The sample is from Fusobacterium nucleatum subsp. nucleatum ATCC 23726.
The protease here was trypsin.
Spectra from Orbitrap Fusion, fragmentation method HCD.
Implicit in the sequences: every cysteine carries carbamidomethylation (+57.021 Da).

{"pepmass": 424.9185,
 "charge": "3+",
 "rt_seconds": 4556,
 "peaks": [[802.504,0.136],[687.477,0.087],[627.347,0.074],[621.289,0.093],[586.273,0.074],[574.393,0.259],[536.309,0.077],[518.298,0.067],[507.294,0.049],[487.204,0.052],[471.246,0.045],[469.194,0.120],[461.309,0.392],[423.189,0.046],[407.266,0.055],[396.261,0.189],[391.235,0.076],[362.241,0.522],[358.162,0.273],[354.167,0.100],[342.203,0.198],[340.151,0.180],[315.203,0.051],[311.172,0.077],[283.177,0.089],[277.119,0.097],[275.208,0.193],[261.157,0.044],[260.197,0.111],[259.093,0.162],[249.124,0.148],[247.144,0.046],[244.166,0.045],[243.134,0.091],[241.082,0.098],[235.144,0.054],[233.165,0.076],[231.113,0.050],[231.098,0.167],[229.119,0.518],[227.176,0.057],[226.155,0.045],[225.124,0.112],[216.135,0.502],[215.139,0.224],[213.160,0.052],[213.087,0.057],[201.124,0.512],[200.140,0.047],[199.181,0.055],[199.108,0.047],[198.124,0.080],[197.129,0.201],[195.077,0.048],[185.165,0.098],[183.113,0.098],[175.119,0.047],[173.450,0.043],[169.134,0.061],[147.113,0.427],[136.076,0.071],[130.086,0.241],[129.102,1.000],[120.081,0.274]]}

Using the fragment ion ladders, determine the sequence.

With a charge of 3+, the precursor at m/z 424.9185 amounts to 1271.734 Da as a neutral molecule.

y series (read from the C-terminus; start 19.018, water plus a proton):
y1 147.113: +128.095 = K
y2 275.208: +128.095 = K
y3 362.241: +87.033 = S
y4 461.309: +99.068 = V
y5 574.393: +113.084 = L/I
y6 687.477: +113.084 = L/I
y7 802.504: +115.027 = D
Subtract the last y ion from the whole peptide (MH+): 470.24 = a stretch that the mass alone does not identify

b series, reading in from the N-terminus, initial value a proton (1.007):
b2 229.119: +228.112 = a gap, perhaps D + L/I, or E + V, or M + P
b3 358.162: +129.043 = E
b4 471.246: +113.084 = L/I
b5 586.273: +115.027 = D

That gives <228.112>ELDLLVSKK; these steps do not settle the rest. Each L may be isoleucine.

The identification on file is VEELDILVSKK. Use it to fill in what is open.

VE weighs 228.111, for the gap of 228.112.
The peptide's calculated mass is 1271.734 Da.

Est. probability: 0.99
What each peak is: {"y1 +K": 147.11, "y2 +K": 275.21, "y3 +S": 362.24, "y4 +V": 461.31, "y5 +L": 574.39, "y6 +I": 687.48, "y7 +D": 802.50, "b2 +VE": 229.12, "b3 +E": 358.16, "b4 +L": 471.25, "b5 +D": 586.27, "y1-H2O": 129.10, "y1-NH3": 130.09, "b3-H2O": 340.15, "a2": 201.12, "internal VSK": 315.20, "internal LDI": 342.20, "internal EELD": 487.20}